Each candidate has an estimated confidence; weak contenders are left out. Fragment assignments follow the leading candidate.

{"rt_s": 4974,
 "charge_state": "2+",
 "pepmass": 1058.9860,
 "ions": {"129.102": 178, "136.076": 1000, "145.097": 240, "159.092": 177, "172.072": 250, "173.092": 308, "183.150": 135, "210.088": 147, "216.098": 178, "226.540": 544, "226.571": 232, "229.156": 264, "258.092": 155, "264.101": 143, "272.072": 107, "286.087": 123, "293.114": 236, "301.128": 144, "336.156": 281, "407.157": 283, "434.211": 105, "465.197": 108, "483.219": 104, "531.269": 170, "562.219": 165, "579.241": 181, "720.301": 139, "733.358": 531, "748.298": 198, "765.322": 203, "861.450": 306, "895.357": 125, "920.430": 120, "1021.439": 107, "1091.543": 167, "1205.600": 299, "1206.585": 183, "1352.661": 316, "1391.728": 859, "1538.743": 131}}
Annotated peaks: 264.101: y2 +NM | 434.211: y4 +IG | 733.358: y7 +PTT | 861.450: y8 +K | 1091.543: y10 +TE | 1352.661: y12 +FN | 1538.743: y13 +W | 173.092: b2 +TA | 336.156: b3 +Y | 465.197: b4 +E | 579.241: b5 +N | 765.322: b6 +W | 562.219: b5-NH3 | 748.298: b6-NH3 | 895.357: b7-NH3 | 145.097: a2 | 172.072: int. GN | 216.098: int. NT | 293.114: int. YE | 301.128: int. NW | 407.157: int. YEN | 136.076: imm(Y) | 159.092: imm(W)
Candidates, best first:
- TAYENWFNTEKPTTIGNM [0.99]
Modified residues: none | Elemental formula: C94H137N23O31S | Calculated monoisotopic mass: 2115.9572 Da | Precursor mass error: +0.1 ppm | Matched intensity: 60% | Bonds covered: 10 of 17 | Source protein: Type II secretion system protein (CBS1_09970, A0ABX5QTY4) | Neutral mass: 2115.957 Da | Specificity: one end was not made by the enzyme | Order taken from the database: T1-A2, F7-N8, T9-E10, P12-T14, I15-G16, N17-M18

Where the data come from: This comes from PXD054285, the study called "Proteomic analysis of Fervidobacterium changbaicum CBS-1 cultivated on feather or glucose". The sample was sourced from Fervidobacterium changbaicum. Bead-beating protein extraction, short SDS-PAGE migration, single band excision, cysteine alkylation, trypsin digestion; Exploris 480 data-dependent acquisition, label-free spectral counting. Recorded for this sample: strain: CBS-1; genome: CP026721. Enzymatic digestion was performed using trypsin. The measurements were made on Orbitrap Exploris 480.